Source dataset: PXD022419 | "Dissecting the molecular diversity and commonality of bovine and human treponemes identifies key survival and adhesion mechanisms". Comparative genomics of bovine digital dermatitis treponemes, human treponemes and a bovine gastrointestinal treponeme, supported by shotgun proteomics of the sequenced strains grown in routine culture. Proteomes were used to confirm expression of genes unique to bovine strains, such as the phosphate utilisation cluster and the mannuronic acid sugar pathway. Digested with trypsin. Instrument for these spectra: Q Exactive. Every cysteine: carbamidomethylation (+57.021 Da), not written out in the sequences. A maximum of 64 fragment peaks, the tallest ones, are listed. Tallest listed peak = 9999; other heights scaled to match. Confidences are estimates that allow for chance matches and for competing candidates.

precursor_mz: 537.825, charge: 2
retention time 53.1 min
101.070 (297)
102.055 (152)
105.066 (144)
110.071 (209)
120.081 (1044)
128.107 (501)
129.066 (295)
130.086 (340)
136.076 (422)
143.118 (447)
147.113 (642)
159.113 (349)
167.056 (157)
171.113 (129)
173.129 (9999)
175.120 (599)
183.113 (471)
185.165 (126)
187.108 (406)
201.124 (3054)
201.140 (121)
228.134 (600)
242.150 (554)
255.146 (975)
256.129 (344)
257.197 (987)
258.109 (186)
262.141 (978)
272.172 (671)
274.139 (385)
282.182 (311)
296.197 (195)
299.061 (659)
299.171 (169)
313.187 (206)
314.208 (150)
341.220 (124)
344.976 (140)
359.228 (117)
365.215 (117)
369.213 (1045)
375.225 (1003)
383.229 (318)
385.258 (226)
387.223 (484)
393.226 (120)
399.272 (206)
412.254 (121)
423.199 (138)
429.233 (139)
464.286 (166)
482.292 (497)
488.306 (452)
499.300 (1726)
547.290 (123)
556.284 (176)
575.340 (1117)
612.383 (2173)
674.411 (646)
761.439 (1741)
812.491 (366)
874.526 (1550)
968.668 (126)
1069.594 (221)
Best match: SILSVSLLDK (99%)
Molecular formula: C48H87N11O16
Monoisotopic mass: 1073.6332 Da
Share of listed intensity explained: 59%
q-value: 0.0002
Measured neutral mass: 1073.635 Da
Residues the ladder does not order: S1-I2
Interpreted peaks: 130.086 -> y1-NH3, 147.113 -> y1, 159.113 -> int(SV-CO), 173.129 -> a2, 183.113 -> b2-H2O, 187.108 -> int(SV), 201.124 -> b2, 256.129 -> int(SVS-H2O), 262.141 -> y2, 274.139 -> int(SVS), 296.197 -> b3-H2O, 314.208 -> b3, 375.225 -> y3, 383.229 -> b4-H2O, 387.223 -> int(LSVS), 429.233 -> int(SLLD), 482.292 -> b5-H2O, 488.306 -> y4, 575.340 -> y5, 674.411 -> y6, 761.439 -> y7, 874.526 -> y8
Further peaks fit a co-eluting peptide: AGIAVQEGASIINLPR/3 at m/z 536.97, with 129.066 -> b2, 175.120 -> y1, 242.150 -> b3, 272.172 -> y2, 313.187 -> b4, 385.258 -> y3, 412.254 -> b5, 499.300 -> y4, 612.383 -> y5, 1069.594 -> y10